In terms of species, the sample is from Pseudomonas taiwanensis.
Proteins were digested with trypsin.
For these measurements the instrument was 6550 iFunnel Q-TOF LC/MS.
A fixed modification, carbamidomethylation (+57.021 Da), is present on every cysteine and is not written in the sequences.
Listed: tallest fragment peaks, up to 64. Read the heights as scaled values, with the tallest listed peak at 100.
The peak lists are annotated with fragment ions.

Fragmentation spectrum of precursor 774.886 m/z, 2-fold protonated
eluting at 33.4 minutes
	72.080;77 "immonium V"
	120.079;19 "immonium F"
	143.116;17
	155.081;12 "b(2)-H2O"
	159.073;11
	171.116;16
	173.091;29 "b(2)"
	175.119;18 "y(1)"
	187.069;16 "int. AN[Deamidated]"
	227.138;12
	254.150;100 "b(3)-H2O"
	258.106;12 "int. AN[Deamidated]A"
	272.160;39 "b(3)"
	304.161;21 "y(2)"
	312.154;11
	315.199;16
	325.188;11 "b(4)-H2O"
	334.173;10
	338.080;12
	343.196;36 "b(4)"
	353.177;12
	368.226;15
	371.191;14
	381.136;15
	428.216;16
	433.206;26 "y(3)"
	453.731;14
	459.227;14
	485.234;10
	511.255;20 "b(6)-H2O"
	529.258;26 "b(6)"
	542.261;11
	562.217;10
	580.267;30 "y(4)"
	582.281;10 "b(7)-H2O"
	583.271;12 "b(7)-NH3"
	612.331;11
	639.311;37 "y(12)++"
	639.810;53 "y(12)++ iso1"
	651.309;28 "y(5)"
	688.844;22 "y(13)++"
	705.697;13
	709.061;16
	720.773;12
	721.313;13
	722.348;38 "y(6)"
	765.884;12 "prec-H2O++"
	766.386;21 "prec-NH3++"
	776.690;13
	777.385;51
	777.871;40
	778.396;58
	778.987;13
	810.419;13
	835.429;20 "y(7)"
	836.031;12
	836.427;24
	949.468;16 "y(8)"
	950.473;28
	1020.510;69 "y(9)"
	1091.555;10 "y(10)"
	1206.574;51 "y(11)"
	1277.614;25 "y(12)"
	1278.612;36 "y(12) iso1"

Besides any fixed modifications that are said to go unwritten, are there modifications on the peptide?
Yes, list deamidation on N5.

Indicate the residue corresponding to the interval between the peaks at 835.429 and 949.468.
For a gap of 114.039, the match is asparagine (N), with residue mass 114.043.

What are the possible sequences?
{"ATVAN[Deamidated]AANLAAFEER": 0.99}

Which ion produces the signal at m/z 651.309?
At m/z 651.309: y(5), corresponding to the last 5 residues (AFEER), charge 1+.

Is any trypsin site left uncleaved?
It has none.